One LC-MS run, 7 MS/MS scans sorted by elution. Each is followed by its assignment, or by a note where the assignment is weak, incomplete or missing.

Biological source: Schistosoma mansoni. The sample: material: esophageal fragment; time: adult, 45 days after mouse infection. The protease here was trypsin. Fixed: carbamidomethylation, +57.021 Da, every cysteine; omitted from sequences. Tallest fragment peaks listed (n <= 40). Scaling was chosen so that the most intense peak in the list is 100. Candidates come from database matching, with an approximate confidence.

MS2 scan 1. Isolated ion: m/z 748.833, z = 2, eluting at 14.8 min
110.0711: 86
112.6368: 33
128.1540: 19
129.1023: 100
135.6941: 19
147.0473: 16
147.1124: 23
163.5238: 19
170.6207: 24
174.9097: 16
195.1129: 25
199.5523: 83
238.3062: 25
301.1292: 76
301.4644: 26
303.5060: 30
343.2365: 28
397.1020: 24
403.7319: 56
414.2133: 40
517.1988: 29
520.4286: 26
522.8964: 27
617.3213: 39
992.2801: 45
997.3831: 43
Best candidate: none found

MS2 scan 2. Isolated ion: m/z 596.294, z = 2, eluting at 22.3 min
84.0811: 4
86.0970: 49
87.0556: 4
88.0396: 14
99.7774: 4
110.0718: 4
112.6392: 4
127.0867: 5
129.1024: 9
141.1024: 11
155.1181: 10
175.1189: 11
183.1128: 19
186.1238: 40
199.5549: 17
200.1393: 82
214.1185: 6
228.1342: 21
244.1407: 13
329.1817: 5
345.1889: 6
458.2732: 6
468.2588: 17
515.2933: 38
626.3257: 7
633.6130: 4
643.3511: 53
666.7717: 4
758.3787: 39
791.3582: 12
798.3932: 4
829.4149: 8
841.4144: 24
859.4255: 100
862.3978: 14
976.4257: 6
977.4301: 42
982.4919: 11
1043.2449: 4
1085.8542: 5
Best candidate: not identified

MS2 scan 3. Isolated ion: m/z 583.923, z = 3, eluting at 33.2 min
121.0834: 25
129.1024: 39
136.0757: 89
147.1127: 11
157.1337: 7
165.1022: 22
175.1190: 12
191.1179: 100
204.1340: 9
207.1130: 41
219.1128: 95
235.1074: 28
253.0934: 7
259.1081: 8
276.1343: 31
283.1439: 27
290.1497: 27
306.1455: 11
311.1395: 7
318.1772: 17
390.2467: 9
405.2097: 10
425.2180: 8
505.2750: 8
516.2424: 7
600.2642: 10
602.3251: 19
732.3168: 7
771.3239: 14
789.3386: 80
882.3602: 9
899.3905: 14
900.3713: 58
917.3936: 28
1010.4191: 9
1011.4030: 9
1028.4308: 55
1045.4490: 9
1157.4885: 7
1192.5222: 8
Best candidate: not identified

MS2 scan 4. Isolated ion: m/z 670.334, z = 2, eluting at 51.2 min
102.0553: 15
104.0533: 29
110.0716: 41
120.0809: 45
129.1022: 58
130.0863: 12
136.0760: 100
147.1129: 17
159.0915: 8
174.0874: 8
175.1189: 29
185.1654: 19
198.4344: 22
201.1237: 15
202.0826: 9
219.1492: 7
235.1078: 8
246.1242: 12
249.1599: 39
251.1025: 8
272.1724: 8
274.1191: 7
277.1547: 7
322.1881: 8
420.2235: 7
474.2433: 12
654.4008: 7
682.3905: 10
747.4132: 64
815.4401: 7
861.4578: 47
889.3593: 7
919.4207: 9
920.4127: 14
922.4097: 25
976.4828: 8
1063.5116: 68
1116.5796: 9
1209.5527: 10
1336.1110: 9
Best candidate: IYSDNPTNLFR [95%]
Identified fragments:
175.1189,y1
322.1881,y2
747.4132,y6
861.4578,y7
976.4828,y8
1063.5116,y9
277.1547,b2
1209.5527,y10-NH3
249.1599,a2
251.1025,int(YS)
120.0809,Imm-F
136.0760,Imm-Y

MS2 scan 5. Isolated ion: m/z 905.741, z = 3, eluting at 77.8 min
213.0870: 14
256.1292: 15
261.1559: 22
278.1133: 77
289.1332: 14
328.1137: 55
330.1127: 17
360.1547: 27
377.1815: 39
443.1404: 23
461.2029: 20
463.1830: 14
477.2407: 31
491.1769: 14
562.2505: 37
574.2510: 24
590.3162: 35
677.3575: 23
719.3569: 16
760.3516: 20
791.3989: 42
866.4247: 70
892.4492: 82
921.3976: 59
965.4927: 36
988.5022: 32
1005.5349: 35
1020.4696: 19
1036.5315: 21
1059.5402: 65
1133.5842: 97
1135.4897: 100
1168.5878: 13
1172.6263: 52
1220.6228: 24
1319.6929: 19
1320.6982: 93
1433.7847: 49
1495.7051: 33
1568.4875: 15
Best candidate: WFPDDDTVGWPDDYLTNSLSSQR via the M+1 peak [90%]
Identified fragments:
477.2407,y4
590.3162,y5
677.3575,y6
791.3989,y7
892.4492,y8
1005.5349,y9
1168.5878,y10
1495.7051,y13
988.5022,y9-NH3
328.1137,int(PDD)
360.1547,int(FPD)
443.1404,int(PDDD)
491.1769,int(PDDY)
Further peaks fit a co-eluting peptide: YNVLFIADEIQTGLGR (2+, m/z 904.98): b2 278.1133, b3 377.1815, y10 1059.5402, y11 1172.6263, y12 1319.6929

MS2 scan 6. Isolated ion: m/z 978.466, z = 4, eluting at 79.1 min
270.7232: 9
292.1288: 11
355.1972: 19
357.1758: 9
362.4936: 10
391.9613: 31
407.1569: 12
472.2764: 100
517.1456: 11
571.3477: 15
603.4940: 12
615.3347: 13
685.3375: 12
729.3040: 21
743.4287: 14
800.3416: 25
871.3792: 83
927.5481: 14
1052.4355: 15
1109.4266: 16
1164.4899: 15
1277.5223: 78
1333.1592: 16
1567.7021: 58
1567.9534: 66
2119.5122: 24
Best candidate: unknown

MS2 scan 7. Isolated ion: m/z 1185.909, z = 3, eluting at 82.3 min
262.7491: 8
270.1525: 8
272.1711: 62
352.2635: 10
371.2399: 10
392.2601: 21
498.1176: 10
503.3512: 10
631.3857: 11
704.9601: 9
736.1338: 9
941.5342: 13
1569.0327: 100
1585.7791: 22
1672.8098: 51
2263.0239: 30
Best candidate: QSSIVSSVITMEEESYISPQEEVNEEFLVPR [60%]
Identified fragments:
272.1711,y2
371.2399,y3
631.3857,y5
1585.7791,y13
1672.8098,y14